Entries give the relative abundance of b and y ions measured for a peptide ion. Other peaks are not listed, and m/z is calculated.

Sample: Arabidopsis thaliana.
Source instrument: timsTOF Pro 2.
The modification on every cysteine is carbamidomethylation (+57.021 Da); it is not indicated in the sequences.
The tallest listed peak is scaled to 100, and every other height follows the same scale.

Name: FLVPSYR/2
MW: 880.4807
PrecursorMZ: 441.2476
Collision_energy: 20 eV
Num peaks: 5
261.160 46 b2
425.214 39 y3
522.267 100 y4
621.336 32 y5
734.420 3 y6

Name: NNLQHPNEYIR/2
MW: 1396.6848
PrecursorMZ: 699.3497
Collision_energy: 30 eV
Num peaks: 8
229.093 99 b2
342.177 100 b3
470.236 81 b4
607.295 95 b5
791.405 63 y6
818.390 24 b7
928.464 98 y7
1056.522 42 y8

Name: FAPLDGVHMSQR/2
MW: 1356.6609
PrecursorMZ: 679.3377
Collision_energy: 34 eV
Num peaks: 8
390.210 39 y3
521.250 100 y4
544.277 35 b5
658.309 42 y5
814.399 22 y7
929.426 64 y8
1042.510 50 y9
1139.563 52 y10

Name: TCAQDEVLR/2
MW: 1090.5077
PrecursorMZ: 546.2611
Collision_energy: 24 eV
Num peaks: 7
387.271 9 y3
461.181 34 b4
516.314 48 y4
631.341 41 y5
759.400 60 y6
830.437 100 y7
990.467 31 y8

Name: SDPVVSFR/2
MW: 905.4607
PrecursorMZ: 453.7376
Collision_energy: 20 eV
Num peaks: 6
300.119 40 b3
409.219 24 y3
498.256 54 b5
508.288 66 y4
607.356 29 y5
704.409 100 y6

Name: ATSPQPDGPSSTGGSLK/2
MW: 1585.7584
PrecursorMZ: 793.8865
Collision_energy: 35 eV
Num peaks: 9
347.229 92 y3
485.235 59 b5
562.320 77 y6
582.288 100 b6
697.315 87 b7
890.458 69 y10
1102.537 61 y12
1183.523 95 b13
1327.649 99 y14

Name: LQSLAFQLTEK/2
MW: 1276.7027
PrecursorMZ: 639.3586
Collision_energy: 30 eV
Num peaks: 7
329.182 75 b3
377.203 41 y3
660.372 60 b6
765.414 52 y6
836.451 100 y7
949.535 79 y8
1036.567 55 y9

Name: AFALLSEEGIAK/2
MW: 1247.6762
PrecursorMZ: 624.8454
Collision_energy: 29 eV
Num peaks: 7
331.234 38 y3
403.234 89 b4
603.350 66 b6
733.373 100 y7
846.457 50 y8
959.541 50 y9
1030.578 58 y10

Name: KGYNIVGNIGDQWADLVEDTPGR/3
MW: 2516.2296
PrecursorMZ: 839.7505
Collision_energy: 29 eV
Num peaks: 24
232.140 54 y2
329.193 50 y3
430.241 30 y4
536.767 21 y10++
545.268 18 y5
576.314 37 b5
674.310 100 y6
675.382 31 b6
723.362 35 b13++
758.881 27 b14++
773.379 46 y7
816.394 44 b15++
846.447 19 b8
872.936 44 b16++
886.463 29 y8
922.471 29 b17++
959.531 25 b9
986.992 74 b18++
1001.490 33 y9
1044.505 27 b19++
1072.527 47 y10
1095.029 26 b20++
1131.579 25 b11
1259.638 26 b12

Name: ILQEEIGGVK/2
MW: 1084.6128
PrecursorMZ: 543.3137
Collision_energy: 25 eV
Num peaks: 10
227.175 47 b2
355.234 39 b3
360.224 41 y4
473.308 40 y5
602.351 70 y6
613.319 30 b5
726.403 48 b6
731.393 67 y7
859.452 100 y8
972.536 45 y9

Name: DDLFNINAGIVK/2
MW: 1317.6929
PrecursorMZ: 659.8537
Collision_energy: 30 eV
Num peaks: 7
344.145 100 b3
491.214 54 b4
601.367 56 y6
605.257 67 b5
714.451 75 y7
828.494 15 y8
975.562 75 y9

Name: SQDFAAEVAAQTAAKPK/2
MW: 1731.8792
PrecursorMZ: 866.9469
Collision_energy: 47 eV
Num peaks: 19
331.125 36 b3
372.261 56 y3
478.193 17 b4
514.335 35 y5
549.230 100 b5
615.382 25 y6
620.267 26 b6
743.441 40 y7
749.310 34 b7
814.478 48 y8
848.378 14 b8
885.515 35 y9
919.416 51 b9
984.584 48 y10
1113.626 75 y11
1184.663 41 y12
1255.700 31 y13
1402.769 24 y14
1517.796 18 y15

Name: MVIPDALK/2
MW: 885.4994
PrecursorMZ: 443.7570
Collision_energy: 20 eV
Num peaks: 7
231.116 41 b2
260.197 22 y2
344.200 28 b3
543.314 53 y5
556.280 21 b5
656.398 100 y6
755.466 36 y7

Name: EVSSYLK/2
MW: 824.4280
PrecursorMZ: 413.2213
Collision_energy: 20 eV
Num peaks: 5
260.197 61 y2
423.260 17 y3
510.292 29 y4
597.324 100 y5
696.393 26 y6